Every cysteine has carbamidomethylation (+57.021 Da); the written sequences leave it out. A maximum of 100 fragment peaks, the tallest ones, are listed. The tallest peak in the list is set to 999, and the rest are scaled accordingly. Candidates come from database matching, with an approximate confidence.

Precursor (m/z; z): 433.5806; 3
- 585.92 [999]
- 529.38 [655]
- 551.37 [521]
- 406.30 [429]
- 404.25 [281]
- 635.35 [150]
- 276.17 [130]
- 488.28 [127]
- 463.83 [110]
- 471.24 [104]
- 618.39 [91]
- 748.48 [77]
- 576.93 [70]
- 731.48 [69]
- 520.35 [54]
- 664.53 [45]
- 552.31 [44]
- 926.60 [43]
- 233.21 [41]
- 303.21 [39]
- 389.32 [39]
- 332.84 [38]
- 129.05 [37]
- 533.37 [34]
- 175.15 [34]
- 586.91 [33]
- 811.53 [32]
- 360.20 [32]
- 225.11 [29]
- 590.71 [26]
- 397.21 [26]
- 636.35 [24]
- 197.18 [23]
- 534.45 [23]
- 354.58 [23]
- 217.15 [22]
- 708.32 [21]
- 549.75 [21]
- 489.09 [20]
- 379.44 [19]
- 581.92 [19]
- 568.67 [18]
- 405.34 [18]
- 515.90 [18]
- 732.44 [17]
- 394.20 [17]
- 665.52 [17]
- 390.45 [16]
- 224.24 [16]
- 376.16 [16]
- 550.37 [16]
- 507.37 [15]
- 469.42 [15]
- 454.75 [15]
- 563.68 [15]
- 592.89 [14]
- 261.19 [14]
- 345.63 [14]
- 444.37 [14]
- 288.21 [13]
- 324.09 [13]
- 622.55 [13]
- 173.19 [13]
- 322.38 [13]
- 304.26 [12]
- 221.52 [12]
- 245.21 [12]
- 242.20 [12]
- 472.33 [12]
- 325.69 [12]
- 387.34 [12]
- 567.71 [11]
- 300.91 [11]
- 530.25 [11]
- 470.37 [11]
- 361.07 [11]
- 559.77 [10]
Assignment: KLMDFLFTKR (very high)
Formula: C61H99N15O14S
Calculated mass: 1297.7217 Da
Precursor mass error: -1.3 ppm
Intensity explained: 82%
Precursor neutral mass: 1297.720 Da
Explained peaks: 175.15: y1 | 225.11: b2-NH3 | 276.17: y4 2+ | 303.21: y2 | 332.84: y5 2+ | 404.25: y3 | 405.34: y3 13C | 406.30: y6 2+ | 463.83: y7 2+ | 471.24: b4-NH3 | 472.33: b4-NH3 13C | 488.28: b4 | 489.09: b4 13C | 520.35: y8-H2O 2+ | 529.38: y8 2+ | 533.37: y4-H2O | 551.37: y4 | 552.31: y4 13C | 576.93: y9-H2O 2+ | 585.92: y9 2+ | 618.39: b5-NH3 | 635.35: b5 | 636.35: b5 13C | 664.53: y5 | 665.52: y5 13C | 748.48: b6 | 811.53: y6 | 926.60: y7

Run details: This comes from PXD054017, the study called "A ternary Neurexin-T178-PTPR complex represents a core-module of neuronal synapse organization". Species in the dataset: Mus musculus and Rattus norvegicus. Sample details: material: brain membrane fraction; treatment: affinity purification with anti-TAFA2; method: Orbitrap Elite, CID top10. Proteolytic enzyme: trypsin. Ion dissociation was performed by CID. The fragment scans are low resolution (about ±0.5 m/z).